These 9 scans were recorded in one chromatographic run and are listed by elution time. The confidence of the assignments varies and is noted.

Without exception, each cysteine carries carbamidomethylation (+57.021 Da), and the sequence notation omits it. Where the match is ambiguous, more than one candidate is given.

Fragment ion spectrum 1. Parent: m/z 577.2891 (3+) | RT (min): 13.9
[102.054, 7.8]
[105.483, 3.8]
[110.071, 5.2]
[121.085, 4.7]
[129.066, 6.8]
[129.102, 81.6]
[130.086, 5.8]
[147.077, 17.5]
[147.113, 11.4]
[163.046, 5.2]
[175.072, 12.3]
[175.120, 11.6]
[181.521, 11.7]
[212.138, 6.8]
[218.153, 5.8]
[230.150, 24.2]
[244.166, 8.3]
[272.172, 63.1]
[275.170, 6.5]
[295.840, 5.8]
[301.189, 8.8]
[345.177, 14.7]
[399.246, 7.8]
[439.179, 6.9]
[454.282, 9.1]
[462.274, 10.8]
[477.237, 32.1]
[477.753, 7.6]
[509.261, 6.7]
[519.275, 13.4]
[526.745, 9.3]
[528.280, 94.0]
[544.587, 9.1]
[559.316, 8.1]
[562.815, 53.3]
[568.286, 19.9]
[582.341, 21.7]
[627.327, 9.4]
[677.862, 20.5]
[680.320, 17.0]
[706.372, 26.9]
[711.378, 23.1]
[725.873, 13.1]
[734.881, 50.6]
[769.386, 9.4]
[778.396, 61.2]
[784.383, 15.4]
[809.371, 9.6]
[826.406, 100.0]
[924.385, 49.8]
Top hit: SSSGGTEPRPGVSGAGAGAK
Probability: 90%
Mods: none | Chemical formula: C69H116N24O28 | Calculated monoisotopic mass: 1728.8391 Da | Species: Toxoplasma gondii
Annotated peaks: 147.11 [y1 +K]; 218.15 [y2 +A]; 275.17 [y3 +G]; 562.82 [y13²⁺]; 627.33 [y14²⁺ +E]; 677.86 [y15²⁺ +T]; 706.37 [y16²⁺ +G]; 734.88 [y17²⁺ +G]; 778.40 [y18²⁺ +S]; 175.07 [b2 +SS]; 129.10 [y1-H2O]; 130.09 [y1-NH3]; 725.87 [y17-H2O²⁺]; 769.39 [y18-H2O²⁺]; 147.08 [a2]; 102.05 [Imm-E]

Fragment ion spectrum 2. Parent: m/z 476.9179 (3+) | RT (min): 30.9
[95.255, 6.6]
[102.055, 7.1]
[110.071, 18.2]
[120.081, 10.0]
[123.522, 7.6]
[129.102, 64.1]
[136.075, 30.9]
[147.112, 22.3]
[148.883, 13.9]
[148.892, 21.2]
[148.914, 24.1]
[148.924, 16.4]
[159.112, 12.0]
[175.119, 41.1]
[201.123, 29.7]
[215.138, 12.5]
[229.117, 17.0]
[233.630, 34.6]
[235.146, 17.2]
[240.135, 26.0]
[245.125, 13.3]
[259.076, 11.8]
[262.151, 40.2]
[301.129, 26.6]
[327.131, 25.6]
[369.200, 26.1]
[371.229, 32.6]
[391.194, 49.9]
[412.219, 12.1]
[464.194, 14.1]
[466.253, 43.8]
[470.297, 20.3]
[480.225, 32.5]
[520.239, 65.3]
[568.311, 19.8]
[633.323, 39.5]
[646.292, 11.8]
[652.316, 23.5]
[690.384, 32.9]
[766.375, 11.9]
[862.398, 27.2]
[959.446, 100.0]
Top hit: VEKIPGGDLEESR
Probability: 99%
Mods: none | Chemical formula: C60H101N17O23 | Calculated monoisotopic mass: 1427.7256 Da | Species: Toxoplasma gondii
Annotated peaks: 175.12 [y1 +R]; 262.15 [y2 +S]; 391.19 [y3 +E]; 520.24 [y4 +E]; 633.32 [y5 +L]; 862.40 [y8 +GGD]; 959.45 [y9 +P]; 480.23 [y9²⁺]; 229.12 [b2 +VE]; 470.30 [b4 +KI]; 245.13 [y2-NH3]; 201.12 [a2]; 327.13 [internal PGGD]; 371.23 [internal EKI]; 102.06 [Imm-E]
Probable second peptide in the scan: YHYTVIDAPGHR [z=3] - 301.13 [b2]; 369.20 [y3]; 464.19 [b3]; 466.25 [y4]; 652.32 [y6]

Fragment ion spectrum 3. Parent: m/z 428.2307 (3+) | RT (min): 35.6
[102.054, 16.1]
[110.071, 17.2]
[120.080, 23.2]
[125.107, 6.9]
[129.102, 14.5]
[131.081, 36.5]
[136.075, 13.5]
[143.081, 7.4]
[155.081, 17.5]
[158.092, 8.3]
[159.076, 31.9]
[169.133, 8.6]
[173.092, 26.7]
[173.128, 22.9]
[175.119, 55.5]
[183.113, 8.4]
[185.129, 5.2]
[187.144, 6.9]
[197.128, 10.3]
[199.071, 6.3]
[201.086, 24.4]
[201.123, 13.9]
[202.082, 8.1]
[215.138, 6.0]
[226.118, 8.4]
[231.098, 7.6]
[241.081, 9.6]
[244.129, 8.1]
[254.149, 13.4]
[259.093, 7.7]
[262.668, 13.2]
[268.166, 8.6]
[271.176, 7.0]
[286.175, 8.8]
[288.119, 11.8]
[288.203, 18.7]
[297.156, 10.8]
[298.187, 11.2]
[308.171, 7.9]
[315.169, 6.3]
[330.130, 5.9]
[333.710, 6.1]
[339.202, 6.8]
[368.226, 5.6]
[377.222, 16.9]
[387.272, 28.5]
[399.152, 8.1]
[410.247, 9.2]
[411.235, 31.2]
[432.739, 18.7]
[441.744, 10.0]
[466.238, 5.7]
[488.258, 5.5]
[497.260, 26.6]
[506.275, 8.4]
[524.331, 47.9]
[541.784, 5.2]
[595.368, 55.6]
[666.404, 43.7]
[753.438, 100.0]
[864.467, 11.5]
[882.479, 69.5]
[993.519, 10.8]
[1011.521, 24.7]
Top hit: LSAEESAAHVLR
Probability: 99%
Mods: none | Chemical formula: C54H91N17O19 | Calculated monoisotopic mass: 1281.6677 Da | Species: Toxoplasma gondii
Annotated peaks: 175.12 [y1 +R]; 288.20 [y2 +L]; 387.27 [y3 +V]; 524.33 [y4 +H]; 262.67 [y4²⁺]; 595.37 [y5 +A]; 298.19 [y5²⁺]; 666.40 [y6 +A]; 333.71 [y6²⁺]; 753.44 [y7 +S]; 377.22 [y7²⁺]; 882.48 [y8 +E]; 441.74 [y8²⁺]; 1011.52 [y9 +E]; 541.78 [y10²⁺ +A]; 201.12 [b2 +LS]; 158.09 [y1-NH3]; 271.18 [y2-NH3]; 864.47 [y8-H2O]; 432.74 [y8-H2O²⁺]; 993.52 [y9-H2O]; 497.26 [y9-H2O²⁺]; 183.11 [b2-H2O]; 254.15 [b3-H2O]; 173.13 [a2]; 131.08 [internal SA-CO]; 143.08 [internal AA]; 159.08 [internal SA]; 173.09 [internal AE-CO]; 201.09 [internal AE]; 231.10 [internal EE-CO]; 241.08 [internal EE-H2O]; 259.09 [internal EE]; 288.12 [internal SAE]; 308.17 [internal AHV]; 330.13 [internal AEE]; 102.05 [Imm-E]; 110.07 [Imm-H]

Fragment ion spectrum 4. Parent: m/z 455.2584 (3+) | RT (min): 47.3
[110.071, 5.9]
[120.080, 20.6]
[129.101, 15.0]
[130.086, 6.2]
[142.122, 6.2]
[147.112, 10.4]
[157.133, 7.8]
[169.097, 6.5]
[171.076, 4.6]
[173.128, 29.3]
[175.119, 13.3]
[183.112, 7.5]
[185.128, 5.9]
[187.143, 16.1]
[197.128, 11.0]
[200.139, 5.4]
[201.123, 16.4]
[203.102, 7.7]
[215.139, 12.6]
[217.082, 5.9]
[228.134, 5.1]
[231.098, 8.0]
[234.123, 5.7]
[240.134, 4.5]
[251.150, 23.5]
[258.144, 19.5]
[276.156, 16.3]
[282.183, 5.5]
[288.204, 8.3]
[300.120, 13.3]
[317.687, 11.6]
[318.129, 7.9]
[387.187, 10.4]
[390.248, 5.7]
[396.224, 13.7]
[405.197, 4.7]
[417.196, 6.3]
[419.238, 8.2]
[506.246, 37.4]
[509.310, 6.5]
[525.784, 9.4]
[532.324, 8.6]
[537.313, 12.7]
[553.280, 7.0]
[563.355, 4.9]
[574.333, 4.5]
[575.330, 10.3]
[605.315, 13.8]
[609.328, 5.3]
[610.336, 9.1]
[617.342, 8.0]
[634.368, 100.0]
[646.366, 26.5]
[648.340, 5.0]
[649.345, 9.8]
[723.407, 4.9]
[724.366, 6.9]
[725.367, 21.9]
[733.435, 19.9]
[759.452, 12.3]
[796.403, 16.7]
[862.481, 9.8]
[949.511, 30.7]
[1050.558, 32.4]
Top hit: LHPALNLVTEEK
Probability: 99%
Mods: none | Chemical formula: C61H102N16O19 | Calculated monoisotopic mass: 1362.7507 Da | Species: Toxoplasma gondii
Annotated peaks: 147.11 [y1 +K]; 276.16 [y2 +E]; 405.20 [y3 +E]; 203.10 [y3²⁺]; 506.25 [y4 +T]; 605.32 [y5 +V]; 251.15 [b2 +LH]; 419.24 [b4 +PA]; 532.32 [b5 +L]; 646.37 [b6 +N]; 759.45 [b7 +L]; 609.33 [b11²⁺]; 129.10 [y1-H2O]; 130.09 [y1-NH3]; 258.14 [y2-H2O]; 387.19 [y3-H2O]; 282.18 [internal PAL]; 396.22 [internal PALN]; 509.31 [internal PALNL]; 110.07 [Imm-H]

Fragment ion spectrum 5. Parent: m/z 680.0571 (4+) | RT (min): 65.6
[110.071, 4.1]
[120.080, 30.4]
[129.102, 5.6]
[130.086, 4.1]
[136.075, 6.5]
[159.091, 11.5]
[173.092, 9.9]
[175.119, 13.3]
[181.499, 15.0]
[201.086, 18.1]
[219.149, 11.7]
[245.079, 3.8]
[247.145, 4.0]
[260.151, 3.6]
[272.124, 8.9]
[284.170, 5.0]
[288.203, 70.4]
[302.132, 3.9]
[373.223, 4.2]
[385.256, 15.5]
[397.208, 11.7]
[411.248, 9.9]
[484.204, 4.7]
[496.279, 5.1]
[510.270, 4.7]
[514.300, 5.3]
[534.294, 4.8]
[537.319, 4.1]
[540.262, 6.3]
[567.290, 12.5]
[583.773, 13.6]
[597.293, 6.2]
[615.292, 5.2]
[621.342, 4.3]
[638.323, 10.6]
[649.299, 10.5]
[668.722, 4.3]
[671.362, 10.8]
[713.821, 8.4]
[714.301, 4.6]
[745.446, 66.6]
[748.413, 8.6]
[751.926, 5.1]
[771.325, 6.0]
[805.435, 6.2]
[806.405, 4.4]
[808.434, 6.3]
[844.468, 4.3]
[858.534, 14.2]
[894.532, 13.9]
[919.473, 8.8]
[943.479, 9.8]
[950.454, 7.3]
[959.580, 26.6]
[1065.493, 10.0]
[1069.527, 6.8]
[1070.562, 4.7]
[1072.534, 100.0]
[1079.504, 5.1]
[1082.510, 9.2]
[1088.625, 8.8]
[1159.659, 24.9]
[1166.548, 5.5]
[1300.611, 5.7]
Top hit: VFSTHLTFNEDEMSCNGPHEPIR
Probability: 99%
Mods: only the fixed ones | Chemical formula: C116H173N33O39S2 | Calculated monoisotopic mass: 2716.2010 Da | Species: Toxoplasma gondii
Annotated peaks: 175.12 [y1 +R]; 288.20 [y2 +I]; 385.26 [y3 +P]; 514.30 [y4 +E]; 748.41 [y6 +PH]; 805.44 [y7 +G]; 919.47 [y8 +N]; 1079.50 [y9 +C]; 540.26 [y9²⁺]; 1166.55 [y10 +S]; 583.77 [y10²⁺]; 649.30 [y11²⁺ +M]; 713.82 [y12²⁺ +E]; 771.33 [y13²⁺ +D]; 247.15 [b2 +VF]; 496.28 [y4-H2O]; 219.15 [a2]; 110.07 [Imm-H]; 120.08 [Imm-F]

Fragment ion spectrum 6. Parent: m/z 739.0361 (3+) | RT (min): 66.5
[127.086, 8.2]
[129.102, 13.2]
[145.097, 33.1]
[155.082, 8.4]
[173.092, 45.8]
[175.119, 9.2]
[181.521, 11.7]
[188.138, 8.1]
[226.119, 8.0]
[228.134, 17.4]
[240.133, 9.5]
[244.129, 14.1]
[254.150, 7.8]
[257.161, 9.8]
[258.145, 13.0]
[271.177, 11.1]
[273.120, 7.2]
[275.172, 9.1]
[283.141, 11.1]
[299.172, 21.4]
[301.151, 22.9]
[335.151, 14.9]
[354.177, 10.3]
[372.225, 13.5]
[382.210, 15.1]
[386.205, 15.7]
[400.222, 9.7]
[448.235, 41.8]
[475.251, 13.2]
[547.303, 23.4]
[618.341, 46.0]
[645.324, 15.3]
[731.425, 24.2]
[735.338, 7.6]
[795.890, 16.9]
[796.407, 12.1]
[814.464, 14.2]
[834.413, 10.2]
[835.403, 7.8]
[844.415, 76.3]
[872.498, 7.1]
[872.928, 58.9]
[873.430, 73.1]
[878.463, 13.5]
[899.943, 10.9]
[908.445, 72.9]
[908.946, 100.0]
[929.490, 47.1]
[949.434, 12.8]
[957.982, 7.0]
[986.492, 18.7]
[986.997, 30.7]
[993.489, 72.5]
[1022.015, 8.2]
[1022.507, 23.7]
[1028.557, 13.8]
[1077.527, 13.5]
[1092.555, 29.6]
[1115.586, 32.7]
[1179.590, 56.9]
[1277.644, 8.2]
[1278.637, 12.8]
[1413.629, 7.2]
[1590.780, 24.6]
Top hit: TAAGVAGPPSESLKDVMEAEQK
Probability: 99%
Mods: none | Chemical formula: C93H155N25O35S | Calculated monoisotopic mass: 2214.0838 Da | Species: Toxoplasma gondii
Annotated peaks: 275.17 [y2 +QK]; 475.25 [y4 +AE]; 735.34 [y6 +ME]; 834.41 [y7 +V]; 949.43 [y8 +D]; 1077.53 [y9 +K]; 1277.64 [y11 +SL]; 1590.78 [y14 +PSE]; 795.89 [y14²⁺]; 844.42 [y15²⁺ +P]; 872.93 [y16²⁺ +G]; 908.45 [y17²⁺ +A]; 957.98 [y18²⁺ +V]; 986.49 [y19²⁺ +G]; 1022.02 [y20²⁺ +A]; 173.09 [b2 +TA]; 244.13 [b3 +A]; 301.15 [b4 +G]; 400.22 [b5 +V]; 129.10 [y1-H2O]; 257.16 [y2-H2O]; 258.15 [y2-NH3]; 386.21 [y3-H2O]; 835.40 [y15-H2O²⁺]; 899.94 [y17-NH3²⁺]; 155.08 [b2-H2O]; 226.12 [b3-H2O]; 283.14 [b4-H2O]; 382.21 [b5-H2O]; 145.10 [a2]; 372.23 [a5]; 228.13 [internal AGV]; 873.43 [y16²⁺ M+1]; 908.95 [y17²⁺ M+1]; 987.00 [y19²⁺ M+1]; 1278.64 [y11 M+1]
Probable second peptide in the scan: LGQSVDM[Oxidation]IAVLCR [z=2] - 175.12 [y1]; 299.17 [b3]; 335.15 [y2]; 448.24 [y3]; 547.30 [y4]; 618.34 [y5]; 731.43 [y6]; 878.46 [y7]; 993.49 [y8]; 1092.56 [y9]; 1179.59 [y10]

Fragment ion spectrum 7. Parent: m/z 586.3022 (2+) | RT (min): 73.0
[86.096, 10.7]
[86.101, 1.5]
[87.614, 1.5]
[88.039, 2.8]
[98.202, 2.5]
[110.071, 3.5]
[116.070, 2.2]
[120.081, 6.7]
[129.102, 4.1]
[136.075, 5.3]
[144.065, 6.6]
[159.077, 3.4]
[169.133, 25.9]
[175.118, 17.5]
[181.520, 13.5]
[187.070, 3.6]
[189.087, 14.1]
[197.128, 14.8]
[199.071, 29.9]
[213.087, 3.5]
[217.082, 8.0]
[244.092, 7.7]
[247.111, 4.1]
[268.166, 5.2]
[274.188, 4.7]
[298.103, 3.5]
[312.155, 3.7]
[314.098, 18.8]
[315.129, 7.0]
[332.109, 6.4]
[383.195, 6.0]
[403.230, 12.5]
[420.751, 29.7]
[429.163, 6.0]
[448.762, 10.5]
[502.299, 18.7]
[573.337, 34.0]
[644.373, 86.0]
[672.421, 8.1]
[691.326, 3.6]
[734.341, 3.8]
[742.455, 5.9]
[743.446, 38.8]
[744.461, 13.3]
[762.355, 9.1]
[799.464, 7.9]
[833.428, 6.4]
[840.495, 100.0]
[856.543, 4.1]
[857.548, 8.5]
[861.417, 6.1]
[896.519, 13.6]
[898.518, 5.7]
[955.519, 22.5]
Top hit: DTDPVAAVLDR
Probability: 99%
Mods: none | Chemical formula: C49H82N14O19 | Calculated monoisotopic mass: 1170.5881 Da | Species: Toxoplasma gondii
Annotated peaks: 175.12 [y1 +R]; 403.23 [y3 +LD]; 502.30 [y4 +V]; 573.34 [y5 +A]; 644.37 [y6 +A]; 743.45 [y7 +V]; 840.50 [y8 +P]; 420.75 [y8²⁺]; 955.52 [y9 +D]; 217.08 [b2 +DT]; 332.11 [b3 +D]; 429.16 [b4 +P]; 199.07 [b2-H2O]; 314.10 [b3-H2O]; 88.04 [a1]; 189.09 [a2]; 169.13 [internal PV-CO]; 197.13 [internal PV]; 213.09 [internal DP]; 268.17 [internal PVA]; 312.16 [internal DPV]; 383.20 [internal DPVA]; 86.10 [Imm-L/I]
Probable second peptide in the scan: RGSNEFAVPPVSVLER [z=3] - 762.36 [b7]; 799.46 [y7]; 861.42 [b8]; 896.52 [y8]

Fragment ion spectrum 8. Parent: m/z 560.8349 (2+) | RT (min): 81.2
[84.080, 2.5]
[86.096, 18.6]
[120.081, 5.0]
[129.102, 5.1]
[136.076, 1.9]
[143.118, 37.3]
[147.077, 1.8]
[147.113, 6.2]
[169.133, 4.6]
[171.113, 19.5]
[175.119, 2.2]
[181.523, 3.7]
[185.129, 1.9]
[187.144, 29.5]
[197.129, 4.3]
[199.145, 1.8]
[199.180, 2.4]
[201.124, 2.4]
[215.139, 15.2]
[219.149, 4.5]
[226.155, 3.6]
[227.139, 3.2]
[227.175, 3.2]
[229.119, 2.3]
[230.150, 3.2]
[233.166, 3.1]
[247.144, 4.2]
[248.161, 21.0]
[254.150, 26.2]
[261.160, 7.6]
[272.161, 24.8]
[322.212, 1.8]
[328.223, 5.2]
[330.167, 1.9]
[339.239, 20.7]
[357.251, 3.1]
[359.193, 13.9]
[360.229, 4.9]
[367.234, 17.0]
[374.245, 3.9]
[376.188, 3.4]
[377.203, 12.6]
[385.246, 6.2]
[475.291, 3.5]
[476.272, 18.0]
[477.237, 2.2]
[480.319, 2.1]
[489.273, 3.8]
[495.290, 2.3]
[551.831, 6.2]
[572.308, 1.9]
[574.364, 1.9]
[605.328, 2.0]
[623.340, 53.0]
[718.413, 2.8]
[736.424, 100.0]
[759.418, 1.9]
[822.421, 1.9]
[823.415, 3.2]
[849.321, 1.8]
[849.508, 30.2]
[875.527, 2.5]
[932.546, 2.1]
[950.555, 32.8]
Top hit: GLTIIFVETK
Probability: 99%
Mods: none | Chemical formula: C53H89N11O15 | Calculated monoisotopic mass: 1119.6540 Da | Species: Toxoplasma gondii
Annotated peaks: 147.11 [y1 +K]; 248.16 [y2 +T]; 377.20 [y3 +E]; 476.27 [y4 +V]; 623.34 [y5 +F]; 736.42 [y6 +I]; 849.51 [y7 +I]; 950.56 [y8 +T]; 171.11 [b2 +GL]; 272.16 [b3 +T]; 385.25 [b4 +I]; 129.10 [y1-H2O]; 230.15 [y2-H2O]; 359.19 [y3-H2O]; 605.33 [y5-H2O]; 718.41 [y6-H2O]; 932.55 [y8-H2O]; 254.15 [b3-H2O]; 367.23 [b4-H2O]; 480.32 [b5-H2O]; 143.12 [a2]; 357.25 [a4]; 551.83 [p-H2O²⁺]; 187.14 [internal LT-CO]; 197.13 [internal LT-H2O]; 199.18 [internal II-CO]; 201.12 [internal VE-CO]; 215.14 [internal LT]; 219.15 [internal FV-CO]; 227.18 [internal II]; 229.12 [internal VE]; 233.17 [internal IF-CO]; 247.14 [internal FV]; 261.16 [internal IF]; 328.22 [internal LTI]; 330.17 [internal VET]; 360.23 [internal IFV]; 374.25 [internal IIF]; 376.19 [internal FVE]; 475.29 [internal TIIF]; 477.24 [internal FVET]; 489.27 [internal IFVE]; 84.08 [Imm-K-NH3]; 86.10 [Imm-L/I]; 120.08 [Imm-F]

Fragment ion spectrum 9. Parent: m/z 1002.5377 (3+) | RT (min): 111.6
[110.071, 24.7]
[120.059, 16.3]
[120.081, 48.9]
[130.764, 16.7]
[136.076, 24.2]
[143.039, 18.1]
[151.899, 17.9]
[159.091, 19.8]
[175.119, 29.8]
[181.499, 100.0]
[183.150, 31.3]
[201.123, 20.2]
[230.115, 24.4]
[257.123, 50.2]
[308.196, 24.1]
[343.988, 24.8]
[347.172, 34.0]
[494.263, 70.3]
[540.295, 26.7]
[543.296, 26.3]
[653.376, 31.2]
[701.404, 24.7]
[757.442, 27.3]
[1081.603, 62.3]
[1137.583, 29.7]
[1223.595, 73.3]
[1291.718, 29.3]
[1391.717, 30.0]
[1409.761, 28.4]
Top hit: FAQQLLSSEPPLADVTQVSEVLLQQHK
Probability: 60%
Annotated peaks: 540.30 [y4]; 653.38 [y5 +L]; 1081.60 [y9]; 1409.76 [y12 +TQV]; 347.17 [b3 +FAQ]; 701.40 [b6 +QLL]; 1291.72 [y11-NH3]; 308.20 [internal PPL]; 494.26 [internal PPLAD]; 110.07 [Imm-H]; 120.08 [Imm-F]

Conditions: The sample under study is from Toxoplasma gondii ME49. Sample conditions: strain: ME49; extract: in-gel tryptic digest. The peptides come from proteins digested with trypsin. What were the spectra measured on? Orbitrap Eclipse.